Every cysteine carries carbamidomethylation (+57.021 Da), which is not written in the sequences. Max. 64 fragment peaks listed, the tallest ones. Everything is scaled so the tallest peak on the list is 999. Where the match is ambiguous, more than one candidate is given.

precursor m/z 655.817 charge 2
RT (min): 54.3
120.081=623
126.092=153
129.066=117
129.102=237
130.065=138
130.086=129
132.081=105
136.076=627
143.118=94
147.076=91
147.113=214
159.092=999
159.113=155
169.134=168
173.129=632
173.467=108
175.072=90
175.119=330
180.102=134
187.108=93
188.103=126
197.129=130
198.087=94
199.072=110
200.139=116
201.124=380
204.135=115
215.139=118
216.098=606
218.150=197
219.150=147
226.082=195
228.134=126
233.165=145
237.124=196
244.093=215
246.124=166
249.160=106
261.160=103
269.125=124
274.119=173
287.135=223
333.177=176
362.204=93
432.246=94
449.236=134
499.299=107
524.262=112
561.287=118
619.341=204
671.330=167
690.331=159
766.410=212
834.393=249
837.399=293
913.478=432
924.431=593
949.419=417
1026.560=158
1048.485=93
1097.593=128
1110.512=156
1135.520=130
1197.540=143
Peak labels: 120.081 (immonium F) | 129.102 (y1-H2O) | 130.086 (y1-NH3) | 147.113 (y1) | 159.092 (immonium W) | 173.129 (a2) | 200.139 (y2-H2O) | 201.124 (b2) | 218.150 (y2) | 333.177 (y3) | 432.246 (y4) | 561.287 (y5) | 690.331 (y6) | 837.399 (y7) | 924.431 (y8) | 1110.512 (y9) | 1197.540 (y10)
Peptide call: LSWSFEEVDAK
Probability correct: 99%
PTMs: none
Elemental formula: C60H87N13O20
Calculated monoisotopic mass: 1309.6190 Da
Matched intensity: 39%
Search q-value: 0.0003
Precursor neutral mass: 1309.619 Da
Order not fixed by the main ion series: none

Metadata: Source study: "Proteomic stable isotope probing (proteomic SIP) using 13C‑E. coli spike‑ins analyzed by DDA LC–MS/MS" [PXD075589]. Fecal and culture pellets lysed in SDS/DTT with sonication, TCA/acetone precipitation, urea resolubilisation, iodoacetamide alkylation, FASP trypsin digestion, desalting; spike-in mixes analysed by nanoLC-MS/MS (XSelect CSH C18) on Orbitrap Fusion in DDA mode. Recorded for this sample: organism: mouse gut microbiome with Escherichia coli spike-in; material: feces peptides spiked with E. coli peptides; treatment: 13C-labeled E. coli peptide spike-in; dose: 2 atom% 13C. The digestion used trypsin. MS instrument: Orbitrap Fusion | fragmentation: HCD.